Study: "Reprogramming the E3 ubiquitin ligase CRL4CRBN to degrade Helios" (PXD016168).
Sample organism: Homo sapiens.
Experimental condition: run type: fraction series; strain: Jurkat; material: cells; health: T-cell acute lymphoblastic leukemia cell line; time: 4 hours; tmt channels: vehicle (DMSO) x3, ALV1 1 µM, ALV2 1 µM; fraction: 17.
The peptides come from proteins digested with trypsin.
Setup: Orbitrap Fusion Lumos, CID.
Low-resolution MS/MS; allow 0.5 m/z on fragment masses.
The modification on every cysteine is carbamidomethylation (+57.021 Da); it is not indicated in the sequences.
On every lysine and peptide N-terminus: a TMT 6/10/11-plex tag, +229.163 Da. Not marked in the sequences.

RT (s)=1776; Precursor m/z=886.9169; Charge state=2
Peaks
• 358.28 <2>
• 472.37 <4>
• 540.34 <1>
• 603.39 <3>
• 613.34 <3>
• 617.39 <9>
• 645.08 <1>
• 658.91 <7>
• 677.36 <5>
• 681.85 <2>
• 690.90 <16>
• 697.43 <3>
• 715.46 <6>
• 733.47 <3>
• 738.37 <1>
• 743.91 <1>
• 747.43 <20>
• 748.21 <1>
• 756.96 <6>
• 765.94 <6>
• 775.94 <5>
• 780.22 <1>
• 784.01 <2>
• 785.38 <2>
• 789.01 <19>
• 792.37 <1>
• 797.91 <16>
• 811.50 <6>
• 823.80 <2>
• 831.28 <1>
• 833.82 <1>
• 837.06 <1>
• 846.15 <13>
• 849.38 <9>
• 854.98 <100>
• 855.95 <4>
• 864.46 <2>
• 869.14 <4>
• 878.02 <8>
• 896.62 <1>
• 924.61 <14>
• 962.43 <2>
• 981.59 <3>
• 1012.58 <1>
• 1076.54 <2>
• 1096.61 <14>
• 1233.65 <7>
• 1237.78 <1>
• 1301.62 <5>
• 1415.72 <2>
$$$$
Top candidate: QNPQNIGDHM[+15.9949]LTC - 99%
Modifications: oxidation on M10 | Chemical formula: C69[13C]4H118N21[15N]O25S2 | Monoisotopic mass: 1771.8184 Da | Intensity explained: 47% | Cleavages seen: 11 of 12 | Observed mass: 1771.819 Da | Order not fixed by the main ion series: P3-Q4
Peak labels:
ion	m/z
y5	677.36
y7	849.38
y8	962.43
y9	1076.54
y11	1301.62
b1	358.28
b2	472.37
b4	697.43
b5	811.50
b6	924.61
b7	981.59
b8	1096.61
b9	1233.65
b9^2	617.39
b10^2	690.90
b11^2	747.43
b12^2	797.91
b12-H2O^2	789.01
p-H2O^2	878.02